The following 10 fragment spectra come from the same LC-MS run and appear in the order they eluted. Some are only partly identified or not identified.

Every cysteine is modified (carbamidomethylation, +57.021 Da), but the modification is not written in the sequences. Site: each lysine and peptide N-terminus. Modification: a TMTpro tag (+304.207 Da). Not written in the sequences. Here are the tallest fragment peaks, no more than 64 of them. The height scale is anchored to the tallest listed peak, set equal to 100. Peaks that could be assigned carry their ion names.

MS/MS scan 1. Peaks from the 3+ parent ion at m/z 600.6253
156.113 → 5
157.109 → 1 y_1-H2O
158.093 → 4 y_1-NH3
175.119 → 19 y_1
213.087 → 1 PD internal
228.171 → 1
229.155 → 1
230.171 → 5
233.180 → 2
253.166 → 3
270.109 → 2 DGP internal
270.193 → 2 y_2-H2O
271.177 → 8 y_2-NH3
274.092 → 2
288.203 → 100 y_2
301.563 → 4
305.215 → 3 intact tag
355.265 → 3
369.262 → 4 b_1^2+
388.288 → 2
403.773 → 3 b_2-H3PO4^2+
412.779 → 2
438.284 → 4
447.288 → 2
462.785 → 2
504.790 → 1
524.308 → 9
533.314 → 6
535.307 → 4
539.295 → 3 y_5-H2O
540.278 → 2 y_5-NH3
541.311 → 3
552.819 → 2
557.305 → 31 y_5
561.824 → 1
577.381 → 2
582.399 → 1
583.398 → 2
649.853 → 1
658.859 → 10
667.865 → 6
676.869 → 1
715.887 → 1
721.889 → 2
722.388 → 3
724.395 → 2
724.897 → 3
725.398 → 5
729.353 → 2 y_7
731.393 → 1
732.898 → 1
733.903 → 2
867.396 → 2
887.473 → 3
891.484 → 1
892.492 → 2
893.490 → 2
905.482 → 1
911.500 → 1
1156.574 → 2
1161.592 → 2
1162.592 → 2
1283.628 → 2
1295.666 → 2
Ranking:
- KS(ph)S(ph)GDGPDLR (99%)
Mods: phosphorylation on S2 and phosphorylation on S3 | Chemical formula: C57[13C]14H122N16[15N]4O29P2 | Monoisotopic mass: 1798.8513 Da | Intensity explained: 58% | Cleavages seen: 5 of 9 | Protein: Nitric oxide synthase 1 (Nos1, Q9Z0J4) | Taxon: Mus musculus | Order not shown by the fragments: G4-D5, G6-D8

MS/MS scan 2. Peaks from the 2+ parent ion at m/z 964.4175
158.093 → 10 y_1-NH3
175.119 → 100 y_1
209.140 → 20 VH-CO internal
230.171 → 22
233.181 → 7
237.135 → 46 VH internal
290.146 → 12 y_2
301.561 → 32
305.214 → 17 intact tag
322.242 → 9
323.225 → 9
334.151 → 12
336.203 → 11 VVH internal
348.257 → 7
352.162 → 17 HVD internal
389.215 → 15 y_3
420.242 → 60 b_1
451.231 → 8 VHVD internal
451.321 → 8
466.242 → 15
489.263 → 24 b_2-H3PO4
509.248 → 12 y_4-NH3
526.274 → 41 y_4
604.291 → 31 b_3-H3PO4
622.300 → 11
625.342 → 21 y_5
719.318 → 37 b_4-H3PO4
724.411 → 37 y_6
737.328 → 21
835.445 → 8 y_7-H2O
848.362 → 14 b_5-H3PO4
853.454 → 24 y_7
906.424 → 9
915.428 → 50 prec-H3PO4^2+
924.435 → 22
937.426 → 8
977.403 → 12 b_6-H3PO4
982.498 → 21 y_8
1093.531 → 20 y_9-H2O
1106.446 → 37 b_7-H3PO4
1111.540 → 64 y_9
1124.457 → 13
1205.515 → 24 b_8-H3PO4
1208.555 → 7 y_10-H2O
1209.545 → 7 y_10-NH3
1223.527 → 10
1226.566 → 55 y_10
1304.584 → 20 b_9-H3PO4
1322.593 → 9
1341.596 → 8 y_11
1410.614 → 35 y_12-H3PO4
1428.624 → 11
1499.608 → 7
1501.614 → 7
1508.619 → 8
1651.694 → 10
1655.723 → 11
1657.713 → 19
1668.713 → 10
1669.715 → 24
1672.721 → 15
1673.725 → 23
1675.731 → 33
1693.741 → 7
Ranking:
- DS(ph)DDEEEVVHVDR (99%)
Mods: phosphorylation on S2 | Chemical formula: C69[13C]7H120N19[15N]2O35P | Monoisotopic mass: 1926.8169 Da | Intensity explained: 69% | Cleavages seen: 12 of 12 | Protein: Syntaxin-1B (Stx1b, P61264) | Taxon: Mus musculus | Order not shown by the fragments: none

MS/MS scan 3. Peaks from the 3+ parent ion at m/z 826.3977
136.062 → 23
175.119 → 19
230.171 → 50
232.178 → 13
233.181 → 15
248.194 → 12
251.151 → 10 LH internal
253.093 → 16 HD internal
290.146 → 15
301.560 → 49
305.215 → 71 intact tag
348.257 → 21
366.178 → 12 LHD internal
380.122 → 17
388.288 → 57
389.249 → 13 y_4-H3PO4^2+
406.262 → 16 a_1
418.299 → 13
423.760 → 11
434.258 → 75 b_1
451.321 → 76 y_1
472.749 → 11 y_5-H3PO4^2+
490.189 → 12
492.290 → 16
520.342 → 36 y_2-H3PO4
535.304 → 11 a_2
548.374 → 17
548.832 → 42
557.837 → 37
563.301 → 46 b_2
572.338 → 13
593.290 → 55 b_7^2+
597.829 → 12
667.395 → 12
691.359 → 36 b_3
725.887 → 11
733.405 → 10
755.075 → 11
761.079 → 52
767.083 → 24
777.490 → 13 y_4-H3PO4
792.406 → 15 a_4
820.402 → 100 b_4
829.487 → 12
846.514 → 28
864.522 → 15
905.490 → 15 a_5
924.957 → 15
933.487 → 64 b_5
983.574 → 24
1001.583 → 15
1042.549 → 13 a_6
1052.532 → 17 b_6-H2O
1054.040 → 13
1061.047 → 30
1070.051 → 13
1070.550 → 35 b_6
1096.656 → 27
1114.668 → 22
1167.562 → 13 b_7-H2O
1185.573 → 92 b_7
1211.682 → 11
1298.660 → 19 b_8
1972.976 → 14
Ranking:
- EEQELHDIHS(ph)TRS(ph)K (95%)
Mods: phosphorylation on S10 and phosphorylation on S13 | Chemical formula: C86[13C]14H165N25[15N]4O39P2 | Monoisotopic mass: 2476.1646 Da | Intensity explained: 52% | Cleavages seen: 9 of 13 | Protein: Neuronal membrane glycoprotein M6-a (Gpm6a, P35802) | Taxon: Mus musculus | Order not shown by the fragments: H9-S13

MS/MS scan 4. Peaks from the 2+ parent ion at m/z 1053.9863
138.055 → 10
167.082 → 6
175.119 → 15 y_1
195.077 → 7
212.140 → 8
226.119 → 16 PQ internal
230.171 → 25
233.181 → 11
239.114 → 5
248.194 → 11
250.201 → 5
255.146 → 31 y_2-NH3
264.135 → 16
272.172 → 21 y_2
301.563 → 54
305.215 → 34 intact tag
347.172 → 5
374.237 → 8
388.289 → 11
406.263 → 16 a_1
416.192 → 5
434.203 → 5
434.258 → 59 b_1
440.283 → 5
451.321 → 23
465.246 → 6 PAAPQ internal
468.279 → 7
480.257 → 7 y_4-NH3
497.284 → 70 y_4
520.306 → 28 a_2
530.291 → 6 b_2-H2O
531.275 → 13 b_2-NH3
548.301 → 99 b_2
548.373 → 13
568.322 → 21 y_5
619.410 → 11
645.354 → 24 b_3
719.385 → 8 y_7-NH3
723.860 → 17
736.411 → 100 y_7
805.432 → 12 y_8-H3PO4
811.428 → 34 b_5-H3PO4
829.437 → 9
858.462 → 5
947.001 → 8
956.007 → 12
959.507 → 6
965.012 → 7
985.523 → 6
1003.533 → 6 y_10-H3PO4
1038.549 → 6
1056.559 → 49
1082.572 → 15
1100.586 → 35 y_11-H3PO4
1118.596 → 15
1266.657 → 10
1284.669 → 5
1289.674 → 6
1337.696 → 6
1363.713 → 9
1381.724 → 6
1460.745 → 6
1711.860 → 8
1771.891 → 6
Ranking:
- ENPPS(ph)PPTS(ph)PAAPQPR (98%)
Mods: phosphorylation on S5 and phosphorylation on S9 | Chemical formula: C79[13C]7H138N22[15N]2O33P2 | Monoisotopic mass: 2105.9509 Da | Intensity explained: 58% | Cleavages seen: 8 of 15 | Protein: Swi5-dependent recombination DNA repair protein 1 homolog (Sfr1, Q8BP27) | Taxon: Mus musculus | Order not shown by the fragments: P4-S9, P10-A11, P13-Q14

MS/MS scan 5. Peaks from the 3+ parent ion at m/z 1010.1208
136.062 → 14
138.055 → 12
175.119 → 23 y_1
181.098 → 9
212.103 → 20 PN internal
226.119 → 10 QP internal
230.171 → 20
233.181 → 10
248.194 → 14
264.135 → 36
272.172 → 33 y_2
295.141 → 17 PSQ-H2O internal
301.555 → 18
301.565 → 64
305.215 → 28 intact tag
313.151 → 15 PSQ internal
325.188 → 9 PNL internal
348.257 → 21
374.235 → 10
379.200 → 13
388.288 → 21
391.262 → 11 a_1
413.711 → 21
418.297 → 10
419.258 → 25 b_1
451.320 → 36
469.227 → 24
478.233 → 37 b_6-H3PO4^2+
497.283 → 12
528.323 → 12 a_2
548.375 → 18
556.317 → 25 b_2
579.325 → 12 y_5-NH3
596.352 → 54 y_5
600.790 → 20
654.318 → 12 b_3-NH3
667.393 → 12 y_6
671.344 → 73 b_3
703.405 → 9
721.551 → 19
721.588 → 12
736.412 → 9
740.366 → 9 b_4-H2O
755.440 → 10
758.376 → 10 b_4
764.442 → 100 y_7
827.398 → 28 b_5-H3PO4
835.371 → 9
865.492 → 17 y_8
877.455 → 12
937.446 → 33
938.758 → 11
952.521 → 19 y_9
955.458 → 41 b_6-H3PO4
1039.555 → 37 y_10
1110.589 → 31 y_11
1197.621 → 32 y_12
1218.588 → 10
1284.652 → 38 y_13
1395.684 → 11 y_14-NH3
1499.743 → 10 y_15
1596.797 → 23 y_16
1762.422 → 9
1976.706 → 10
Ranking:
- NHDSS(ph)QPTT(ph)PSQSSASSTPAPNLPR (85%)
- NHDSS(ph)QPT(ph)TPSQSSASSTPAPNLPR (10%)
Too few site-determining ions to place the modification firmly.
Mods: phosphorylation on S5 and phosphorylation on T9 | Chemical formula: C112[13C]7H193N35[15N]2O51P2 | Monoisotopic mass: 3027.3297 Da | Intensity explained: 60% | Cleavages seen: 17 of 24 | Protein: Multivesicular body subunit 12B (Mvb12b, Q6KAU4) | Taxon: Mus musculus | Order not shown by the fragments: S5-T9, S11-Q12, P21-L23

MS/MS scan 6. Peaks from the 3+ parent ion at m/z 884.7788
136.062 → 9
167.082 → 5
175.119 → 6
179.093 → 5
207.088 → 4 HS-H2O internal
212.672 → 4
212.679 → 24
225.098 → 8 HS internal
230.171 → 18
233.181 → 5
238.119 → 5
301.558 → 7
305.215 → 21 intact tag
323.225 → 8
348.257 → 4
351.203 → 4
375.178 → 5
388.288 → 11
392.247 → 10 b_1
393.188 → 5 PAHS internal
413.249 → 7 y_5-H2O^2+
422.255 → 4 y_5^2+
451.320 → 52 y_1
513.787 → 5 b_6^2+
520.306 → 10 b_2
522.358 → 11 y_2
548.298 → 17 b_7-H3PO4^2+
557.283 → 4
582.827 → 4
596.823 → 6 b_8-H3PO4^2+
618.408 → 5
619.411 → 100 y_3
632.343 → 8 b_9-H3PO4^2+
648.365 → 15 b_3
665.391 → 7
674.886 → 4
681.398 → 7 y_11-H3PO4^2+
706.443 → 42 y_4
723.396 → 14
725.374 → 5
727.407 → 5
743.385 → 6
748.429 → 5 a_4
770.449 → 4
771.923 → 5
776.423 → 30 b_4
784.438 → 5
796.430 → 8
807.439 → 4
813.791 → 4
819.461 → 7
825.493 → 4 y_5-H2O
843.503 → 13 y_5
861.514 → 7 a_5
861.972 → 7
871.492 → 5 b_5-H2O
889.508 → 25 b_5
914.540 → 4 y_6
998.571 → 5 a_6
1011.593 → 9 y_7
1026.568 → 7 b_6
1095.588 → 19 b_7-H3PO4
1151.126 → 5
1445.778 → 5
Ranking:
- SQQQLHS(ph)PALS(ph)PAHSPAK (99%)
Mods: phosphorylation on S7 and phosphorylation on S11 | Chemical formula: C97[13C]14H182N28[15N]4O38P2 | Monoisotopic mass: 2651.3119 Da | Intensity explained: 67% | Cleavages seen: 13 of 17 | Protein: Protein bassoon (Bsn, O88737) | Taxon: Mus musculus | Order not shown by the fragments: S7-S11

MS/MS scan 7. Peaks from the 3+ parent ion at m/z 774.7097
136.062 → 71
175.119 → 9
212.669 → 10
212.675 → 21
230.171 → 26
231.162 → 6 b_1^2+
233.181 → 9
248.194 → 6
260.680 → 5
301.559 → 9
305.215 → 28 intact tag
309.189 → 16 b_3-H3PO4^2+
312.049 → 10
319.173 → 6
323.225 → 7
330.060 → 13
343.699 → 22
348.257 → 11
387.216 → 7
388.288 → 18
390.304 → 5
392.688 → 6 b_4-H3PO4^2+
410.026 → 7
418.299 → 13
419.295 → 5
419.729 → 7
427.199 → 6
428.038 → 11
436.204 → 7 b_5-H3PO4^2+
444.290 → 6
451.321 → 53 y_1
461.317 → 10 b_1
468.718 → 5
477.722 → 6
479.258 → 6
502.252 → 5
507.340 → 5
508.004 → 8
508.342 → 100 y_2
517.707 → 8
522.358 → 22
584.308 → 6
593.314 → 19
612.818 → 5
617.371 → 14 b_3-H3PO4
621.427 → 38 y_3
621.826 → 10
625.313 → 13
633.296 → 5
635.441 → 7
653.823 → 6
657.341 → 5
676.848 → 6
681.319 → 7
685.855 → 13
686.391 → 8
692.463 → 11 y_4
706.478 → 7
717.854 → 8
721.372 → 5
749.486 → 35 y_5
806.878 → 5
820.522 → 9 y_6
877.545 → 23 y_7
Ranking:
- RSS(ph)S(ph)STM(ox)LDGAGALGK (60%)
- RS(ph)SS(ph)STM(ox)LDGAGALGK (25%)
- RSS(ph)SS(ph)TM(ox)LDGAGALGK (10%)
Too few site-determining ions to place the modification firmly.
Protein: Membrane-associated phosphatidylinositol transfer protein 2 (Pitpnm2, Q6ZPQ6) | Taxon: Mus musculus

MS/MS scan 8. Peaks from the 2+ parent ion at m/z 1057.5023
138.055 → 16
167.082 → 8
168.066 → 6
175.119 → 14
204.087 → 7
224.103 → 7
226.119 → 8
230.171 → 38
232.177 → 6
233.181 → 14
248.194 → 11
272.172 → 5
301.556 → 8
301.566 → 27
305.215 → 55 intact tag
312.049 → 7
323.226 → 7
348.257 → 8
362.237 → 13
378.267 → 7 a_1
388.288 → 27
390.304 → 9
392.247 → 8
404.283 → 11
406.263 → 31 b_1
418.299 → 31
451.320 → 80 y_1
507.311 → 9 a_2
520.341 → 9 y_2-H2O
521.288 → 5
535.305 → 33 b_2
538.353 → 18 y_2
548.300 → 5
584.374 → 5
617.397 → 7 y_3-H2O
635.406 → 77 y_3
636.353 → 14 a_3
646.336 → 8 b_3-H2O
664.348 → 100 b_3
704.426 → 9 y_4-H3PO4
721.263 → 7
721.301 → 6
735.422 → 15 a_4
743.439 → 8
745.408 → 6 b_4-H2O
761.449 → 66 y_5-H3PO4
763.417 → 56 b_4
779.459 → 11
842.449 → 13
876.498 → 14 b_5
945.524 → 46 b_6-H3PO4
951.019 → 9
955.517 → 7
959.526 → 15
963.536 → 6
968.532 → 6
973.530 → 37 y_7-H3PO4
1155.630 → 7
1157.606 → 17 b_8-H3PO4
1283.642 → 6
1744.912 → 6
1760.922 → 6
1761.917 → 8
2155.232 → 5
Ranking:
- TEEVLS(ph)PDGS(ph)PSK (99%)
Mods: phosphorylation on S6 and phosphorylation on S10 | Chemical formula: C72[13C]14H144N16[15N]4O36P2 | Monoisotopic mass: 2112.9878 Da | Intensity explained: 62% | Cleavages seen: 8 of 12 | Protein: Gamma-adducin (Add3, Q9QYB5) | Taxon: Mus musculus | Order not shown by the fragments: S6-S10

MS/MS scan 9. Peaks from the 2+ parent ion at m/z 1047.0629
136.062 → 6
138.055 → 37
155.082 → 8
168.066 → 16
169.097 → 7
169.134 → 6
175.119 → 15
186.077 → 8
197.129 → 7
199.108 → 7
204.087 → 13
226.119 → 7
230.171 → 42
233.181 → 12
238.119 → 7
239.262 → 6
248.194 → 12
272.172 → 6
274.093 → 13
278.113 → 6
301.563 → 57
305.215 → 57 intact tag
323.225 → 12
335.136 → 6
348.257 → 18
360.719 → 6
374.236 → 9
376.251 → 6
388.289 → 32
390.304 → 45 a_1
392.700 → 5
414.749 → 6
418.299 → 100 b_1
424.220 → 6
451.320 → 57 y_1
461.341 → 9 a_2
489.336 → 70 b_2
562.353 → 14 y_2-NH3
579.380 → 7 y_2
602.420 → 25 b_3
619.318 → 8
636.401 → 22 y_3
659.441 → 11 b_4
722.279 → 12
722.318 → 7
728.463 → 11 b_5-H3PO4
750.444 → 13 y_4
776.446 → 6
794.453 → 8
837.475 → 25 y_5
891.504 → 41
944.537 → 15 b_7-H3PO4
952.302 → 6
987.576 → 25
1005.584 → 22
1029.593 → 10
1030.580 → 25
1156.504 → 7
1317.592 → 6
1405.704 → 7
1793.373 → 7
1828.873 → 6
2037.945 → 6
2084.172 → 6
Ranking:
- LALGS(ph)TDTLSNGQK (65%)
- LALGST(ph)DTLSNGQK (25%)
- LALGSTDT(ph)LSNGQK (5%)
Too few site-determining ions to place the modification firmly.
Protein: PH and SEC7 domain-containing protein 1 (Psd, Q5DTT2) | Taxon: Mus musculus

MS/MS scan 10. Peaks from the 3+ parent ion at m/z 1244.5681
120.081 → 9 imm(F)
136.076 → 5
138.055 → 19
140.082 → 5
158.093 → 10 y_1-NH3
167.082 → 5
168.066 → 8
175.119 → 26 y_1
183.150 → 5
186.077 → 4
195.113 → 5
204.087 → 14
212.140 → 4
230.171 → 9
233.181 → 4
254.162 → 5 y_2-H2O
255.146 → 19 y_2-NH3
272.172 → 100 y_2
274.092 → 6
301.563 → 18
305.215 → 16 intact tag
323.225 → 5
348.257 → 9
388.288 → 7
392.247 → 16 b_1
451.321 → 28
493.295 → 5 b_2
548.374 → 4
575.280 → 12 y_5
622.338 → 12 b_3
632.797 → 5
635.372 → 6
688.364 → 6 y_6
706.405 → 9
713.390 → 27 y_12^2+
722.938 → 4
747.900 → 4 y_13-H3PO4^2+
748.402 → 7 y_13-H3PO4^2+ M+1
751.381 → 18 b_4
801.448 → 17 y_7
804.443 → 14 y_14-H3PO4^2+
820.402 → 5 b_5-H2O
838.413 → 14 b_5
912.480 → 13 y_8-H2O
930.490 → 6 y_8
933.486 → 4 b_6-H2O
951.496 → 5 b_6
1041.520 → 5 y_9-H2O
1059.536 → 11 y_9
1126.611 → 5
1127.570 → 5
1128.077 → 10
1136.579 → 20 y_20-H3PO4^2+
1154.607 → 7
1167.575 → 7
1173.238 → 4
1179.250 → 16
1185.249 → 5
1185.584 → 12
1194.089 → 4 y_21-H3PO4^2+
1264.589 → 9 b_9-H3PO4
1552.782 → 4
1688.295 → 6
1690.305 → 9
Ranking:
- STEESLS(ph)EDAFTESELS(ph)PIREELLSSEPR (98%)
Mods: phosphorylation on S7 and phosphorylation on S17 | Chemical formula: C145[13C]7H246N36[15N]2O66P2 | Monoisotopic mass: 3730.6712 Da | Intensity explained: 60% | Cleavages seen: 14 of 28 | Protein: Oxidation resistance protein 1 (Oxr1, Q4KMM3) | Taxon: Mus musculus | Order not shown by the fragments: S7-S17, P18-R20, S25-E27

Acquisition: Sample from Mus musculus. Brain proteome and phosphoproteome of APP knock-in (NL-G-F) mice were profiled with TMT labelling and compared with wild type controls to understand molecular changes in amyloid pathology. Protein digestion was performed with trypsin. Instrument: Q Exactive HF; fragmentation: HCD.